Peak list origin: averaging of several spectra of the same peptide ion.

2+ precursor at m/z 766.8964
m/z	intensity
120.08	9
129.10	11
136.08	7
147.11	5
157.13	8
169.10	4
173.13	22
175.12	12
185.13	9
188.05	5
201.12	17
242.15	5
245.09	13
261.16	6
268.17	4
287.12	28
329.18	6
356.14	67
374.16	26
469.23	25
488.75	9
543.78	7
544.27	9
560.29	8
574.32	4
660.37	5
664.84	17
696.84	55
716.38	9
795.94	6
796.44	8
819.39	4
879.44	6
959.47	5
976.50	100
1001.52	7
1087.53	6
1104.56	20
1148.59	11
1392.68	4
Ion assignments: 175.12 (y1 +R), 560.29 (y4 +FTH), 716.38 (y6 +GV), 879.44 (y7 +Y), 976.50 (y8 +P), 488.75 (y8^2+), 1104.56 (y9 +Q), 959.47 (y8-17), 1087.53 (y9-17), 543.78 (y9-18^2+), 544.27 (y9-17^2+), 201.12 (a2), 329.18 (internal SLQ), 120.08 (F immonium), 136.08 (Y immonium)
Hits:
#1 EVSLQPYGVFTHR (confidence 99%)
Mods: none
Chemical formula: C70H105N19O20
Monoisotopic mass: 1531.7783 Da
Intensity explained: 39%
From protein: N-acetyl-gamma-glutamyl-phosphate reductase (argC, P11446)
Residues: 201-213
Order not shown by the fragments: E1-L4, G8-V9, F10-H12

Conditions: The biological source of the sample is Escherichia coli. MS/MS fragmentation: HCD.